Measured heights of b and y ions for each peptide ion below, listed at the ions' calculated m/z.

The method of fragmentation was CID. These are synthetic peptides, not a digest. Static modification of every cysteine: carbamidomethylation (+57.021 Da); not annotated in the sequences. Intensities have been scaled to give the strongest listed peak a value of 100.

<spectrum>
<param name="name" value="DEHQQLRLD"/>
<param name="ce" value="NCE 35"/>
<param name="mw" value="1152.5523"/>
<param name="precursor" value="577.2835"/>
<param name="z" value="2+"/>
<ms2>
<peak mz="247.129" intensity="2" annotation="y2"/>
<peak mz="382.136" intensity="13" annotation="b3"/>
<peak mz="403.230" intensity="20" annotation="y3"/>
<peak mz="454.223" intensity="42" annotation="b7^2"/>
<peak mz="455.249" intensity="100" annotation="y7^2"/>
<peak mz="510.765" intensity="48" annotation="b8^2"/>
<peak mz="516.314" intensity="16" annotation="y4"/>
<peak mz="519.770" intensity="24" annotation="y8^2"/>
<peak mz="638.253" intensity="9" annotation="b5"/>
<peak mz="644.373" intensity="22" annotation="y5"/>
<peak mz="751.337" intensity="13" annotation="b6"/>
<peak mz="772.431" intensity="26" annotation="y6"/>
<peak mz="907.438" intensity="4" annotation="b7"/>
<peak mz="909.490" intensity="4" annotation="y7"/>
</ms2>
</spectrum>

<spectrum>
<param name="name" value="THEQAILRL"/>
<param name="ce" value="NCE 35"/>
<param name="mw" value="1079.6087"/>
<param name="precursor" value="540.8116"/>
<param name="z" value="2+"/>
<ms2>
<peak mz="239.114" intensity="46" annotation="b2"/>
<peak mz="288.203" intensity="7" annotation="y2"/>
<peak mz="368.156" intensity="22" annotation="b3"/>
<peak mz="401.287" intensity="12" annotation="y3"/>
<peak mz="475.264" intensity="62" annotation="b8^2"/>
<peak mz="490.288" intensity="48" annotation="y8^2"/>
<peak mz="496.215" intensity="10" annotation="b4"/>
<peak mz="514.371" intensity="41" annotation="y4"/>
<peak mz="567.252" intensity="6" annotation="b5"/>
<peak mz="585.408" intensity="19" annotation="y5"/>
<peak mz="680.336" intensity="8" annotation="b6"/>
<peak mz="713.467" intensity="40" annotation="y6"/>
<peak mz="793.420" intensity="4" annotation="b7"/>
<peak mz="842.509" intensity="100" annotation="y7"/>
</ms2>
</spectrum>

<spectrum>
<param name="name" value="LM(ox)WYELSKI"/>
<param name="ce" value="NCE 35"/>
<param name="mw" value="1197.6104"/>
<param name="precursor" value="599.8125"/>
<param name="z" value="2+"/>
<ms2>
<peak mz="260.197" intensity="26" annotation="y2"/>
<peak mz="261.127" intensity="25" annotation="b2"/>
<peak mz="347.229" intensity="11" annotation="y3"/>
<peak mz="447.206" intensity="42" annotation="b3"/>
<peak mz="460.313" intensity="12" annotation="y4"/>
<peak mz="469.753" intensity="14" annotation="y7^2"/>
<peak mz="534.265" intensity="100" annotation="b8^2"/>
<peak mz="543.270" intensity="47" annotation="y8^2"/>
<peak mz="589.356" intensity="9" annotation="y5"/>
<peak mz="610.269" intensity="8" annotation="b4"/>
<peak mz="739.312" intensity="14" annotation="b5"/>
<peak mz="752.419" intensity="15" annotation="y6"/>
<peak mz="852.396" intensity="22" annotation="b6"/>
<peak mz="938.498" intensity="73" annotation="y7"/>
<peak mz="939.428" intensity="82" annotation="b7"/>
<peak mz="1067.523" intensity="13" annotation="b8"/>
<peak mz="1085.534" intensity="7" annotation="y8"/>
</ms2>
</spectrum>

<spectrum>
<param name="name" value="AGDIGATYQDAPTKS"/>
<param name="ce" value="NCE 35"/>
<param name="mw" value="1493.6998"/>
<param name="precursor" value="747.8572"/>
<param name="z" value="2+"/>
<ms2>
<peak mz="234.145" intensity="5" annotation="y2"/>
<peak mz="244.093" intensity="10" annotation="b3"/>
<peak mz="335.193" intensity="3" annotation="y3"/>
<peak mz="357.177" intensity="10" annotation="b4"/>
<peak mz="414.198" intensity="15" annotation="b5"/>
<peak mz="432.245" intensity="94" annotation="y4"/>
<peak mz="455.219" intensity="2" annotation="y8^2"/>
<peak mz="485.235" intensity="21" annotation="b6"/>
<peak mz="503.282" intensity="31" annotation="y5"/>
<peak mz="569.772" intensity="3" annotation="y11^2"/>
<peak mz="586.283" intensity="16" annotation="b7"/>
<peak mz="618.309" intensity="25" annotation="y6"/>
<peak mz="626.314" intensity="20" annotation="y12^2"/>
<peak mz="683.828" intensity="2" annotation="y13^2"/>
<peak mz="695.336" intensity="6" annotation="b14^2"/>
<peak mz="712.339" intensity="2" annotation="y14^2"/>
<peak mz="749.346" intensity="1" annotation="b8"/>
<peak mz="877.405" intensity="16" annotation="b9"/>
<peak mz="909.431" intensity="41" annotation="y8"/>
<peak mz="992.432" intensity="32" annotation="b10"/>
<peak mz="1010.479" intensity="52" annotation="y9"/>
<peak mz="1063.469" intensity="100" annotation="b11"/>
<peak mz="1081.516" intensity="25" annotation="y10"/>
<peak mz="1138.537" intensity="82" annotation="y11"/>
<peak mz="1160.522" intensity="3" annotation="b12"/>
<peak mz="1251.622" intensity="2" annotation="y12"/>
<peak mz="1261.570" intensity="20" annotation="b13"/>
</ms2>
</spectrum>